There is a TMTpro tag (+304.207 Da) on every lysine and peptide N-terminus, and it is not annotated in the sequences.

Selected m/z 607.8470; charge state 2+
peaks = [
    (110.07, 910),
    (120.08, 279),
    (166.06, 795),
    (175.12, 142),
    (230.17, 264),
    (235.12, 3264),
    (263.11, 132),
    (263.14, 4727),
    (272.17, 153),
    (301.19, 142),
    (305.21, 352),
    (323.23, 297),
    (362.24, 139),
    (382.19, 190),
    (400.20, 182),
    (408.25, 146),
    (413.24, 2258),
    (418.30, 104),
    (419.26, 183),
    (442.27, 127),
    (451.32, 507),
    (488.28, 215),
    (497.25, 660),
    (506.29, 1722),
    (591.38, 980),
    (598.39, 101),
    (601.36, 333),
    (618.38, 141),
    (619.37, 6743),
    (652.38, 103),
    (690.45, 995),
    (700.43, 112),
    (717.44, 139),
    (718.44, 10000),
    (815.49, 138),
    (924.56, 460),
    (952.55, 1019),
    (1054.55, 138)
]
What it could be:
* GGSLVPHPF, probability 99%
Modified residues: only the fixed ones
Calculated mass: 1213.6780 Da
Precursor mass error: +1.2 ppm
Matched intensity: 86%
Bond coverage: 7 of 8
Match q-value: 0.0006
Organism: Mus musculus
Neutral mass: 1213.679 Da
Order taken from the database: P8-F9
Interpreted peaks: 110.07 imm(H), 120.08 imm(F), 235.12 PH internal, 263.14 y2, 305.21 cleaved tag, 362.24 b1, 382.19 y3-H2O, 400.20 y3, 419.26 b2, 488.28 b3-H2O, 497.25 y4, 506.29 b3, 591.38 a4, 601.36 b4-H2O, 619.37 b4, 690.45 a5, 700.43 b5-H2O, 718.44 b5, 815.49 b6, 924.56 a7, 952.55 b7

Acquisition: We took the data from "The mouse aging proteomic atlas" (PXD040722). Sample species: Mus musculus. Experimental condition: strain: C57BL/6J; genotype: wild type; mixed in run: ages 6, 15, 24 and 30 months. Digestion of the proteins employed trypsin. Data were collected on Orbitrap Fusion Lumos.